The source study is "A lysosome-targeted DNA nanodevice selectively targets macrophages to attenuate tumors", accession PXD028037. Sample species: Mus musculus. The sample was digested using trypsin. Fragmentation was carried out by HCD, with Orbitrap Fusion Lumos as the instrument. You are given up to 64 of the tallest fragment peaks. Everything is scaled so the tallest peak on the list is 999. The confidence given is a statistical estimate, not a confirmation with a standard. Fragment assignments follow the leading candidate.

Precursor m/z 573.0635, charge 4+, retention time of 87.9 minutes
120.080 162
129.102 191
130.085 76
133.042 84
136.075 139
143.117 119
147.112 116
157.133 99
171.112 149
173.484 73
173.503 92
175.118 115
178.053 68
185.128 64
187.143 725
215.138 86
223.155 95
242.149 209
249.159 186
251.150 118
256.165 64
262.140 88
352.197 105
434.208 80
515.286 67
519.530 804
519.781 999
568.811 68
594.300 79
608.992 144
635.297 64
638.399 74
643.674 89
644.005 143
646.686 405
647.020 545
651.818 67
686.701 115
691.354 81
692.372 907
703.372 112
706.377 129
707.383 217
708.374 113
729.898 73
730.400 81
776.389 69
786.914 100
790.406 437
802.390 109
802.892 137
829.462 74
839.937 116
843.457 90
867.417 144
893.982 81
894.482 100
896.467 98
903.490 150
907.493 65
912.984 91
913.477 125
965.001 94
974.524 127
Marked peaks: [(147.112, "y1"), (262.140, "y2"), (594.300, "y10++"), (691.354, "y12++"), (912.984, "y16++"), (608.992, "y16+++"), (646.686, "y17+++"), (692.372, "y18+++"), (519.530, "y18++++"), (215.138, "b2"), (352.197, "b3"), (893.982, "b16++"), (129.102, "y1-H2O"), (130.085, "y1-NH3"), (187.143, "a2"), (568.811, "prec-NH3++++"), (519.781, "y18++++ 13C"), (647.020, "y17+++ 13C"), (894.482, "b16++ 13C")]
Putative peptide: TIHLSSIRPPRLEGDNIQDK (probable)
Modified residues: none
Calculated monoisotopic mass: 2288.2237 Da
Error: +0.5 ppm
Matched intensity: 52%
Bonds covered: 8 of 19
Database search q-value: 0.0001
Order not fixed by the main ion series: T1-I2, S5-R8, R11-N16, I17-Q18